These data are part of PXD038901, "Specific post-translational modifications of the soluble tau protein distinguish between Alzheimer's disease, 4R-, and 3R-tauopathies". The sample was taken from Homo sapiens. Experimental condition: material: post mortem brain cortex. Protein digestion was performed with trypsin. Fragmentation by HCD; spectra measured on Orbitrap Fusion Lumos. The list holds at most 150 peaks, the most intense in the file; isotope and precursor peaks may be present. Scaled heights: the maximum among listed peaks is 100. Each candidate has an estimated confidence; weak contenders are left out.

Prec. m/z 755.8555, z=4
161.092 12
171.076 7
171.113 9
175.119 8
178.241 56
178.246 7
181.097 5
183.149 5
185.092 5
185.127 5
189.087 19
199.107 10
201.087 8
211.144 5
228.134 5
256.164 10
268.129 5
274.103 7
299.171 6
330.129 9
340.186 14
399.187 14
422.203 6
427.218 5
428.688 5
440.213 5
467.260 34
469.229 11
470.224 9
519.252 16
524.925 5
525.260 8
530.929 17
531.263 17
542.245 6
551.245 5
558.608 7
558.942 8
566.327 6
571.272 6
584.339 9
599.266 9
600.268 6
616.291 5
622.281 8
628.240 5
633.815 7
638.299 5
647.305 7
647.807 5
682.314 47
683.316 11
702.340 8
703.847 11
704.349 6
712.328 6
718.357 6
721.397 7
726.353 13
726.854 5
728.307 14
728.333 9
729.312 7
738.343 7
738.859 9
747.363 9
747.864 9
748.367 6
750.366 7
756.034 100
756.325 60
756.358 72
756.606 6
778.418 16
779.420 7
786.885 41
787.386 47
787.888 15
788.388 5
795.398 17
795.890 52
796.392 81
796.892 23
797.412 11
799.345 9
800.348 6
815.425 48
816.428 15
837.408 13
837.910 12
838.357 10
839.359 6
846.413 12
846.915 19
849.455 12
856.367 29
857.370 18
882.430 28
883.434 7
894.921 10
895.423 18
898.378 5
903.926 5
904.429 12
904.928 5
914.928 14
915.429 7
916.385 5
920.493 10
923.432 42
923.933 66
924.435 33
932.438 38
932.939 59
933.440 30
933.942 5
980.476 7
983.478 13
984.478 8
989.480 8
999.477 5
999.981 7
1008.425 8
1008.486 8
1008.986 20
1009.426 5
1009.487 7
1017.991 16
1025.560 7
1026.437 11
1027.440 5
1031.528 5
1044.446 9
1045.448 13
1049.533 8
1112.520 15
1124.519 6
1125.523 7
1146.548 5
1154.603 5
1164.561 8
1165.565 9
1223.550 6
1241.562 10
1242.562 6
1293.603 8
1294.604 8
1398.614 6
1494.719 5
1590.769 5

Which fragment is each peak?
161.092 -> a_2, 171.076 -> b_2-H2O, 171.113 -> GI internal, 181.097 -> TP-H2O internal, 185.092 -> PS internal, 185.127 -> y_1, 189.087 -> b_2, 199.107 -> TP internal, 201.087 -> AE internal, 228.134 -> GIG internal, 256.164 -> y_2, 268.129 -> b_3-H2O, 274.103 -> GDT internal, 299.171 -> AGIG internal, 330.129 -> EAE internal, 399.187 -> PTAE internal, 427.218 -> PSLE internal, 440.213 -> b_5-H2O, 467.260 -> y_4-H2O, 470.224 -> PTAEA internal, 530.929 -> y_15+++, 531.263 -> y_15+++ 13C, 542.245 -> PSLED internal, 566.327 -> y_5-H2O, 584.339 -> y_5, 599.266 -> PTAEAE internal, 600.268 -> PTAEAE internal 13C, 638.299 -> y_12-H2O++, 647.305 -> y_12++, 647.807 -> y_12++ 13C, 702.340 -> y_21+++, 703.847 -> y_13++, 704.349 -> y_13++ 13C, 721.397 -> y_6, 747.363 -> y_14++, 747.864 -> y_14++ 13C, 748.367 -> y_14++ 13C2, 778.418 -> y_7, 779.420 -> y_7 13C, 786.885 -> y_15-H2O++, 787.386 -> y_15-H2O++ 13C, 787.888 -> y_15-H2O++ 13C2, 788.388 -> y_15-H2O++ 13C3, 795.890 -> y_15++, 796.392 -> y_15++ 13C, 796.892 -> y_15++ 13C2, 837.408 -> y_16-H2O++, 837.910 -> y_16-H2O++ 13C, 846.413 -> y_16++, 846.915 -> y_16++ 13C, 849.455 -> y_8, 894.921 -> y_17-H2O++, 895.423 -> y_17-H2O++ 13C, 898.378 -> b_9-H2O, 903.926 -> y_17++, 916.385 -> b_9, 920.493 -> y_9, 923.432 -> y_18-H2O++, 923.933 -> y_18-H2O++ 13C, 924.435 -> y_18-H2O++ 13C2, 932.438 -> y_18++, 932.939 -> y_18++ 13C, 933.440 -> y_18++ 13C2, 933.942 -> y_18++ 13C3, 1008.486 -> y_20-H2O++, 1008.986 -> y_20-NH3++, 1009.487 -> y_20-NH3++ 13C, 1026.437 -> b_11-H2O, 1027.440 -> b_11-H2O 13C, 1031.528 -> y_10-H2O, 1044.446 -> b_11, 1049.533 -> y_10, 1146.548 -> y_11-H2O, 1164.561 -> y_11, 1165.565 -> y_11 13C, 1293.603 -> y_12, 1294.604 -> y_12 13C, 1590.769 -> y_15

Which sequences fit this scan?
* STPTAEAEEAGIGDTPSLEDEAAGHVTQAR(+10), probability 0.99

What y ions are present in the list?
y1, y2, y5, y6, y7, y8, y9, y10, y11, y12, y13, y14, y15, y16, y17, y18 and y21.

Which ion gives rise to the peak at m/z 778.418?
Identity of m/z 778.418: y_7 - the last 7 residues (GHVTQAR), charge 1+.